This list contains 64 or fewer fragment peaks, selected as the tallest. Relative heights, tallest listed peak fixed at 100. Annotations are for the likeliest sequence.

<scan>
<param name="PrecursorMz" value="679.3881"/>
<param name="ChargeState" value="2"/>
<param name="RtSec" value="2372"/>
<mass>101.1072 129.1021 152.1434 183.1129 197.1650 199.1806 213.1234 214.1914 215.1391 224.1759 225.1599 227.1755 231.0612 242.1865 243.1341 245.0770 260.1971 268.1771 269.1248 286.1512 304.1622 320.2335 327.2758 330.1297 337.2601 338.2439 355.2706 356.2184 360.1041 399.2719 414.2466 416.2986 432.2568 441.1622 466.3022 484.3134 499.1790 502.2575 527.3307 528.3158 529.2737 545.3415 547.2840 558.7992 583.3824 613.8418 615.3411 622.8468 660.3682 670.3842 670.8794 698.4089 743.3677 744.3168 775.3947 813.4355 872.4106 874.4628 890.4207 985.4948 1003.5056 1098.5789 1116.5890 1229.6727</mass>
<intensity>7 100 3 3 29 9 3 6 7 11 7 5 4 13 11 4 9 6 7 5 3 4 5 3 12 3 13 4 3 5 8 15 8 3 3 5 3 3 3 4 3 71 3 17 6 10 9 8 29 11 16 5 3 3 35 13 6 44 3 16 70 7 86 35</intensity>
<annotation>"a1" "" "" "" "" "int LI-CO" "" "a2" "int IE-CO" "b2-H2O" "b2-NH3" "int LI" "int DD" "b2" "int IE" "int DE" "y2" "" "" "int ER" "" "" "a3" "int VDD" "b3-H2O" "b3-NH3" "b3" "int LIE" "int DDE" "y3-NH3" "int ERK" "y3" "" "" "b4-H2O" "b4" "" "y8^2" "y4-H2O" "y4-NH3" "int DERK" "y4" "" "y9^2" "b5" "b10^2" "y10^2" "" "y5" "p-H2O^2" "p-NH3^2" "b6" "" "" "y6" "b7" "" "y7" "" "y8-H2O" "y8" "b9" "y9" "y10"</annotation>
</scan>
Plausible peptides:
1. KLIEVDDERKL, probability 0.99
PTMs: none | Chemical formula: C59H104N16O20 | Monoisotopic mass: 1356.7613 Da | Mass error: +0.3 ppm | Intensity explained: 77% | Cleavages seen: 10 of 10 | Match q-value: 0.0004 | Organism: Homo sapiens

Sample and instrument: Taxonomy: Homo sapiens. The sample: run type: fraction series; strain: SK-N-MC expressing HLA-A*02:01; material: cells; health: Ewing sarcoma; treatment: interferon gamma; dose: 100 IU/mL; time: 24 h; extract: HLA class I peptides (bb7.2 immunoprecipitation); fraction: 7. The peptides were measured without protease digestion. The mass spectrometer used was Orbitrap Fusion, with HCD as the fragmentation method.